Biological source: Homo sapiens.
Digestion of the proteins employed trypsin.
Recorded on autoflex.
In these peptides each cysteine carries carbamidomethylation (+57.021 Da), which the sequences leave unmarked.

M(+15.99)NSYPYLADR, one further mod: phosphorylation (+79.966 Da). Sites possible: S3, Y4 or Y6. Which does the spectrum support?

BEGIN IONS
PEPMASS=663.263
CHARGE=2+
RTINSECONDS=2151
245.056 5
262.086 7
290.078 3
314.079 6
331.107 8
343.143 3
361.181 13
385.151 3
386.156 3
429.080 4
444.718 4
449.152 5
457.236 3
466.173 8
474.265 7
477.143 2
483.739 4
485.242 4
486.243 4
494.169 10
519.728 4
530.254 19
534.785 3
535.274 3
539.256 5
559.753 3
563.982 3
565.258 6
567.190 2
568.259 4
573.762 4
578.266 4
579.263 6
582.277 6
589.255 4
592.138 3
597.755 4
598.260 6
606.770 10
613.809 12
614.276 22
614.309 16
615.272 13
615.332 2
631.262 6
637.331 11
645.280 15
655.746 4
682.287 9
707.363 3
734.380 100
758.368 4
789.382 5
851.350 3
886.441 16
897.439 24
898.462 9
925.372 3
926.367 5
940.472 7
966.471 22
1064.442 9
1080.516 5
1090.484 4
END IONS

With the modification at S3, the peptide reads M(+15.99)NS(+79.97)YPYLADR. Supporting ion data: b3 at 429.080 and y7 at 897.439. Fit: S3, not Y4. Ion(s) y5 at 637.331, y6 at 734.380 and y7 at 897.439: match for S3, no match for Y6.

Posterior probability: 99%
Peak annotations: y3 at 361.181, y4 at 474.265, y5 at 637.331, y6 at 734.380, y7 at 897.439, y8 at 1064.442, b2 at 262.086, b3 at 429.080, b4 at 592.138, y4-NH3 at 457.236, y8-H3PO4 at 966.471, y8-H3PO4^2 at 483.739, y9-H3PO4 at 1080.516, b2-NH3 at 245.056, b3-H3PO4 at 331.107, b4-H3PO4 at 494.169, prec-H3PO4^2 at 614.276, prec-CH4SO^2 at 631.262